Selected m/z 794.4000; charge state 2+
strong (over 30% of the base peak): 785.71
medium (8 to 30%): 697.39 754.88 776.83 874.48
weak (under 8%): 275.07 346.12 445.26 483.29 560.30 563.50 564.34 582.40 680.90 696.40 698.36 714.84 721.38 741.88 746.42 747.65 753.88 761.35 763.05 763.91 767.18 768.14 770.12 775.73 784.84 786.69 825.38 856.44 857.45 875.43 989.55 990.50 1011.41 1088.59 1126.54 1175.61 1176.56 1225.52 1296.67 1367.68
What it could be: {"QVK(cam)SVDQGEDVAAGK": 0.55, "(cam)-QVKSVDQGEDVAAGK": 0.10}
Same sequence; the site is what is uncertain.
Identified fragments for the leading candidate: 445.26 (y_5); 560.30 (y_6); 746.42 (y_8); 874.48 (y_9); 989.55 (y_10); 1088.59 (y_11); 1175.61 (y_12); 680.90 (y_13(2+)); 857.45 (y_9-NH3); 582.40 (b_5-NH3); 696.40 (b_6-H2O); 697.39 (b_6-NH3); 1126.54 (b_10-NH3); 785.71 (parent-H2O(2+)); 698.36 (b_6-NH3 13C); 875.43 (y_9 13C); 990.50 (y_10 13C); 1176.56 (y_12 13C)

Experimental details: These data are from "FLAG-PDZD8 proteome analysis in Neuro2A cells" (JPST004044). The sample material stems from Mus musculus. Proteolytic enzyme: trypsin. Data acquired on LTQ Orbitrap. Low-resolution MS/MS; allow 0.5 m/z on fragment masses.